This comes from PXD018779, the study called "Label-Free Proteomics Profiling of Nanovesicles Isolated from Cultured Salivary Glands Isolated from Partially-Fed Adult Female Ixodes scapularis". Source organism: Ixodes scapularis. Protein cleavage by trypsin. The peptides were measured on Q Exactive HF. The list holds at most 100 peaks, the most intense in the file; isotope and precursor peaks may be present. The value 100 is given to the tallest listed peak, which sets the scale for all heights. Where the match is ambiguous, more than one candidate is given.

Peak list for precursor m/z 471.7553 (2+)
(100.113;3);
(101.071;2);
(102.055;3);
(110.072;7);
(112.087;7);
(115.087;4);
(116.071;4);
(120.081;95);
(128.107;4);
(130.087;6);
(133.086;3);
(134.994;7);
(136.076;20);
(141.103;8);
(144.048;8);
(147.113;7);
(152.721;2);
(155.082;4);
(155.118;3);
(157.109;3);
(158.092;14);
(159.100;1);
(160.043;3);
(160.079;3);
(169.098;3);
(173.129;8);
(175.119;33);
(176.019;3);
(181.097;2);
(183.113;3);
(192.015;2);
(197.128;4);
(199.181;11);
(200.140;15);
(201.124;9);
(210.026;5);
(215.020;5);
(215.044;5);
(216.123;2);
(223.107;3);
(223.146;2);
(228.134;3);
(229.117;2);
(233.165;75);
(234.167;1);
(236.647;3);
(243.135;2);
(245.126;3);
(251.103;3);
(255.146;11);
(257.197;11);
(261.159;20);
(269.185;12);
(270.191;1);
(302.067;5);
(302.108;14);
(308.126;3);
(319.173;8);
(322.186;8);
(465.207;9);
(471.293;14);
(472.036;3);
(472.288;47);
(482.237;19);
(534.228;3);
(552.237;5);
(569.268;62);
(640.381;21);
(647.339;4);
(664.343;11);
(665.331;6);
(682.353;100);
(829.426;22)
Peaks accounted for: 112.087 (imm(R-NH3)); 120.081 (imm(F)); 136.076 (imm(Y)); 157.109 (y1-H2O); 158.092 (y1-NH3); 173.129 (internal-LS-CO); 175.119 (y1); 183.113 (internal-LS-H2O); 201.124 (internal-LS); 223.107 (internal-SY-CO); 233.165 (a2); 234.167 (a2 iso1); 245.126 (y2-NH3); 251.103 (internal-SY); 261.159 (b2); 308.126 (internal-SYG); 319.173 (y3); 465.207 (y4-NH3); 482.237 (y4); 552.237 (y5-NH3); 569.268 (y5); 664.343 (y6-H2O); 665.331 (y6-NH3); 682.353 (y6); 829.426 (y7)
Top candidate: LFLSYGSR
Estimated confidence: high
Modifications: none | Intensity explained: 64% | Cleavages seen: 6 of 7 | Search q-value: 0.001 | Neutral mass: 941.496 Da